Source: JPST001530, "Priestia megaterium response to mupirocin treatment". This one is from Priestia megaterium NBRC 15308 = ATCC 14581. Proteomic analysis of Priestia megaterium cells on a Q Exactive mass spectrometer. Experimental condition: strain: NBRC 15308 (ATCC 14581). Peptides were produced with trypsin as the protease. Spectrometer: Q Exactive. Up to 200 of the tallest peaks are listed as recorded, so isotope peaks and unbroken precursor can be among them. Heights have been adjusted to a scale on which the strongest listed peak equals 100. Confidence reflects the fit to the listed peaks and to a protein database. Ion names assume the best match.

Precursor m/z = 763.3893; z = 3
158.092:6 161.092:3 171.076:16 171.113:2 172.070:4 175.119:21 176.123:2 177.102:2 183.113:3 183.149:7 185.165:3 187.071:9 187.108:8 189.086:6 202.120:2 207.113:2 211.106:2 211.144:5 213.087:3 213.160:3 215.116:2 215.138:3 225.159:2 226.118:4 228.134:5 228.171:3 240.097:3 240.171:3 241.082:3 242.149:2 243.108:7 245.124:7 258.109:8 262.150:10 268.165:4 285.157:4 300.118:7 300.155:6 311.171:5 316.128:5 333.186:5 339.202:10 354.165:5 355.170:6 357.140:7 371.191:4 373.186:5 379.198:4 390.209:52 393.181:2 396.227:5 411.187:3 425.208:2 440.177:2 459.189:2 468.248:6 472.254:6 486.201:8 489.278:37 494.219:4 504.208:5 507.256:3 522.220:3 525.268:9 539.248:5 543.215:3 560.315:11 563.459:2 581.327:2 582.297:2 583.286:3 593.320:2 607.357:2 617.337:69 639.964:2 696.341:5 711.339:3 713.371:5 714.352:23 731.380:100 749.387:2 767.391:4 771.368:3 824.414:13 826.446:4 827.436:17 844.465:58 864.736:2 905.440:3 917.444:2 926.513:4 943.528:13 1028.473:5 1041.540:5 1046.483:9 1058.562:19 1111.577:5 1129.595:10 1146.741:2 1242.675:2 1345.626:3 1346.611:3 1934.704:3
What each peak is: {"158.092": "y1-NH3", "161.092": "a2", "171.076": "b2-H2O", "171.113": "internal AV", "172.070": "internal NG", "175.119": "y1", "176.123": "y1 isotope", "183.149": "internal PL-CO", "185.165": "internal VL-CO", "187.071": "internal EG", "189.086": "b2", "211.144": "internal PL", "213.160": "internal VL", "228.134": "internal LN", "240.097": "internal QE-H2O", "242.149": "internal LQ", "243.108": "internal NGA", "245.124": "y2-NH3", "258.109": "internal QE", "262.150": "y2", "268.165": "internal GPL", "285.157": "internal LNG", "300.118": "b3-H2O", "300.155": "internal LAD", "333.186": "y3", "339.202": "internal PLQ", "357.140": "b4-H2O", "371.191": "internal LQE", "373.186": "y4-NH3", "390.209": "y4", "396.227": "internal GPLQ", "468.248": "internal PLQE", "472.254": "y5-NH3", "489.278": "y5", "504.208": "b5-H2O", "522.220": "b5", "560.315": "y6", "581.327": "internal PLQEL", "617.337": "y7", "713.371": "y8-H2O", "714.352": "y8-NH3", "731.380": "y8", "771.368": "b8-H2O", "826.446": "y9-H2O", "827.436": "y9-NH3", "844.465": "y9", "917.444": "b9", "926.513": "y10-NH3", "943.528": "y10", "1028.473": "b10-H2O", "1041.540": "y11-NH3", "1046.483": "b10", "1058.562": "y11", "1111.577": "y12-H2O", "1129.595": "y12", "1242.675": "y13", "1345.626": "b13"}
Top hit: STEGFGPLQELADVLNGAVGASR
ID confidence: 99%
PTMs: none | Precursor mass error: +0.7 ppm | Explained intensity: 80% | Cleavages seen: 16 of 22 | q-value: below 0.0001 | Protein match: Electron transfer flavodomain protein (BG04_1721, A0A0B6AJ22) | Position in protein: 215-237 | Taxon: Priestia megaterium | Observed mass: 2287.146 Da | Stretches of unproven order: S1-T2, E3-F5, G6-Q9